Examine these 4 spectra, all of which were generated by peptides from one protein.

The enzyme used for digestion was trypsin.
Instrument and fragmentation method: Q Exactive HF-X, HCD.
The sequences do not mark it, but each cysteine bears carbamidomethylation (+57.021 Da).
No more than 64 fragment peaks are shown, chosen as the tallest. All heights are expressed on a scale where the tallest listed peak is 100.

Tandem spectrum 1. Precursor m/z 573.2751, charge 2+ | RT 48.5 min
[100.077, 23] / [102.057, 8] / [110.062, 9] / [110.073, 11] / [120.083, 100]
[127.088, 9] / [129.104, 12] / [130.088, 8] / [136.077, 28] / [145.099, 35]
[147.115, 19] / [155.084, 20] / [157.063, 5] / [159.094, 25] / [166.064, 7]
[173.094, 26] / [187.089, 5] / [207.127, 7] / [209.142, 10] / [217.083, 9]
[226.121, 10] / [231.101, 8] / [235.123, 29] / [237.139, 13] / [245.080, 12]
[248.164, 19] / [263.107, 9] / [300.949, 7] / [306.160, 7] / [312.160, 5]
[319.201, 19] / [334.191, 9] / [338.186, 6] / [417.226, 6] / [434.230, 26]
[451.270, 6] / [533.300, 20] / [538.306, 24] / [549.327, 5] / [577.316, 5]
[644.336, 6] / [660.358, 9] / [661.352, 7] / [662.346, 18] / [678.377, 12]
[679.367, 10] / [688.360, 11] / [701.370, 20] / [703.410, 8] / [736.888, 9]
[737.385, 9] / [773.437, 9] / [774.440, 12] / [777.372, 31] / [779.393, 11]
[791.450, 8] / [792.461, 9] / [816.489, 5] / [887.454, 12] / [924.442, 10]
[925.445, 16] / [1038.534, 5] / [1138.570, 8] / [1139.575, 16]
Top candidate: EEWYSIYR
Conf.: very strong, 99%
Explained peaks: a1 (102.06); Y immonium (136.08); W immonium (159.09); a2 (231.10); y2 (338.19); y3 (451.27); y4 (538.31); y5 (701.37); y6 (887.45)
Another precursor seems to contribute: ATAPHVTLFDEVDATK (3+, m/z 572.30): y1 (147.12); b2 (173.09); y2 (248.16); y3 (319.20); y4 (434.23); y5 (533.30); b6 (577.32); y6 (662.35); y7 (777.37); b8 (791.45); y8 (924.44); y10 (1138.57)

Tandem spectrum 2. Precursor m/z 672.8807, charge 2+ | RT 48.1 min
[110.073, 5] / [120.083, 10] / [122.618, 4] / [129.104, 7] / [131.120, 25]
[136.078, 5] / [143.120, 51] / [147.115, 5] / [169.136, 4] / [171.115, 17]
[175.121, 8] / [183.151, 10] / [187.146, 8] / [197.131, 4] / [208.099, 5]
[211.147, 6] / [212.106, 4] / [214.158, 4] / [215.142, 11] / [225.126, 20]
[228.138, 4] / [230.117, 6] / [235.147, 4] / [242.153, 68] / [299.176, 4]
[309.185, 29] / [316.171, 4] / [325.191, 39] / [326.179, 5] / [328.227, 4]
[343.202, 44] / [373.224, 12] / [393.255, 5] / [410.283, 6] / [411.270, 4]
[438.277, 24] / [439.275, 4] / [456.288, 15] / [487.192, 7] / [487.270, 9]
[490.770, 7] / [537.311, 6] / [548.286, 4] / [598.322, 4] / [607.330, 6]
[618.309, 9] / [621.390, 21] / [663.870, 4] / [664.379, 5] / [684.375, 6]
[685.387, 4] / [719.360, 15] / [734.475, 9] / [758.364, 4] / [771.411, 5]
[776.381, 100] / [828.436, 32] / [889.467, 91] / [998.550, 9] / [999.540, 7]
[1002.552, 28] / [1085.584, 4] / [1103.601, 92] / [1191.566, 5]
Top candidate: IQTIIGTMNPTR
Conf.: very strong, 99%
Explained peaks: internal IG-CO (143.12); internal IG (171.12); y1 (175.12); internal TI-CO (187.15); internal TI-H2O (197.13); internal NP (212.11); a2 (214.16); internal TI (215.14); b2-NH3 (225.13); internal QT (230.12); b2 (242.15); b3-H2O (325.19); b3-NH3 (326.18); internal TII (328.23); b3 (343.20); y3 (373.22); b4-H2O (438.28); b4 (456.29); y4 (487.27); y11-H2O^2 (607.33); y5 (618.31); parent-H2O^2 (663.87); y6 (719.36); y7-H2O (758.36); y7 (776.38); y8 (889.47); y9 (1002.55); y10-H2O (1085.58); y10 (1103.60)

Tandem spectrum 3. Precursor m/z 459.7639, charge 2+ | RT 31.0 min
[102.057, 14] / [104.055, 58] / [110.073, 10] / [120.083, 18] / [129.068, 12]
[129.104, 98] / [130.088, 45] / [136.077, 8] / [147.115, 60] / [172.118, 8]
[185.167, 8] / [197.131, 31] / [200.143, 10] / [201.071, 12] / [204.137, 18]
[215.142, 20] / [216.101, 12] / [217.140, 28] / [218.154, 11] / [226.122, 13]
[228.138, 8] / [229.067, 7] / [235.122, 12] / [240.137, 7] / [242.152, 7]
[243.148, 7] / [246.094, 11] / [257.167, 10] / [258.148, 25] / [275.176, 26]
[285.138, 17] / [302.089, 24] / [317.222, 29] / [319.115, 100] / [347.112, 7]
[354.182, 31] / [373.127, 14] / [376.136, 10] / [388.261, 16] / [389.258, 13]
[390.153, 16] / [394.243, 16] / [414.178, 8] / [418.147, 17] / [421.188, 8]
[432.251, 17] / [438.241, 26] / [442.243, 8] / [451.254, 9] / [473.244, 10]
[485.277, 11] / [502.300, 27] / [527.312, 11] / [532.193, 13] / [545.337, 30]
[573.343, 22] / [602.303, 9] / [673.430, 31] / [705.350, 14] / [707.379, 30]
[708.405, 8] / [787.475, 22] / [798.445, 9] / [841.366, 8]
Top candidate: MNKIDLGK
Conf.: very strong, 99%
Explained peaks: M immonium (104.06); y1-H2O (129.10); y1-NH3 (130.09); y1 (147.12); y2 (204.14); b2-NH3 (229.07); b2 (246.09); y3 (317.22); y7^2 (394.24); y4 (432.25); parent-NH3^2 (451.25); y5 (545.34); b5 (602.30); y6 (673.43); y7 (787.48)

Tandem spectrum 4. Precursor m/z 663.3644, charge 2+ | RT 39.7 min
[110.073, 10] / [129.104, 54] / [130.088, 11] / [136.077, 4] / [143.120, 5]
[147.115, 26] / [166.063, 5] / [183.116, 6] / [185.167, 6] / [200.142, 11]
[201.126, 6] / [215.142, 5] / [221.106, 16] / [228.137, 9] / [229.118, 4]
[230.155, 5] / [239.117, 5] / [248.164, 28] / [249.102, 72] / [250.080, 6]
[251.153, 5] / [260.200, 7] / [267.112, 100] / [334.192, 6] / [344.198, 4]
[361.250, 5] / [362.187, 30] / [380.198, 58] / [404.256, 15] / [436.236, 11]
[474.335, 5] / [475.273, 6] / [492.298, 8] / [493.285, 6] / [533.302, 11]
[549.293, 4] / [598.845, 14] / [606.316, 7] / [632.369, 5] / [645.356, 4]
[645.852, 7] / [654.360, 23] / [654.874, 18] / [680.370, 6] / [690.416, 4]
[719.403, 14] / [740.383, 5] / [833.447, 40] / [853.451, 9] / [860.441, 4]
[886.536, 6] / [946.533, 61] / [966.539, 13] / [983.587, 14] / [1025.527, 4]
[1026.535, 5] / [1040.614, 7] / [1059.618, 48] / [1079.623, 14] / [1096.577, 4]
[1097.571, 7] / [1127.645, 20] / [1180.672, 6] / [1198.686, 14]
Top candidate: EHIINSVEGSLK
Conf.: very strong, 99%
Explained peaks: H immonium (110.07); y1-H2O (129.10); y1-NH3 (130.09); y1 (147.12); internal SL-H2O (183.12); internal IN-CO (200.14); internal SL (201.13); internal IN (228.14); a2 (239.12); b2-H2O (249.10); internal HI (251.15); y2 (260.20); b2 (267.11); b3-H2O (362.19); b3 (380.20); y4 (404.26); b4-H2O (475.27); b4 (493.29); y5 (533.30); y11^2 (598.85); y6 (632.37); parent-H2O^2 (654.36); y7 (719.40); y8 (833.45); y9 (946.53); y10 (1059.62)

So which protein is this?
Aldo/keto reductase (RAK27_00515, A0AAW9JP74, Carnobacterium maltaromaticum).

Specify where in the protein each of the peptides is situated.
MNKIDLGK (1-8), EHIINSVEGSLK (93-104), IQTIIGTMNPTR (265-276), EEWYSIYR (291-298).

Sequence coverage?
13% coverage, from 40 of 305 residues.